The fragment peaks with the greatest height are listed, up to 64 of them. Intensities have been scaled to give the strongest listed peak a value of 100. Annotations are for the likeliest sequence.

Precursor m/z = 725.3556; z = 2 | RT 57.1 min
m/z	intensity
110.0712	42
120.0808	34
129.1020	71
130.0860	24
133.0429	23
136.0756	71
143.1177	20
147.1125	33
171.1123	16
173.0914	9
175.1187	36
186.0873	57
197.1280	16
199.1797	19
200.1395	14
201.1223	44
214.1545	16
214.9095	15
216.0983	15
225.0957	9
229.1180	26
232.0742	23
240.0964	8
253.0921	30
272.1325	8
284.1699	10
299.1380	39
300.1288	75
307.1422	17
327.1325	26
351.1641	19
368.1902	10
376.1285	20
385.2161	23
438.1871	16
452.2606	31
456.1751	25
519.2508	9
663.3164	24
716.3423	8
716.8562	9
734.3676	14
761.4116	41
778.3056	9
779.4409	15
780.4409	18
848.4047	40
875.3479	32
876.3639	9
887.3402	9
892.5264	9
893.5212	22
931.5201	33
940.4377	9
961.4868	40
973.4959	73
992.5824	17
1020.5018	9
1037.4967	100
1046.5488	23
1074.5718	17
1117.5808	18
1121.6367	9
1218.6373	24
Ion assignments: 175.1187 y1+ +R, 761.4116 y7+, 931.5201 y9+ +GL, 1046.5488 y10+ +D, 1117.5808 y11+ +A, 1218.6373 y12+ +T, 232.0742 b2+ +AC[Carbamidomethyl], 272.1325 y2-H2O+, 385.2161 y3-H2O+, 716.3423 precursor-H2O++, 133.0429 Imm-C(cam)
Best candidate: AC[Carbamidomethyl]TADGLGSTILDR (90%)
Elemental formula: C58H100N18O23S
Theoretical neutral mass: 1448.6929 Da
Cleavages seen: 6 of 13
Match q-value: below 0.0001
Source protein: COP9 signalosome complex subunit 4 (A0A7M7G989)
Position in protein: 295-308
Precursor neutral mass: 1448.697 Da
Order not shown by the fragments: A1-C2, G6-L7, G8-D13

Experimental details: Sample from Nasonia vitripennis. The proteins underwent trypsin digestion. For these measurements the instrument was Q Exactive HF.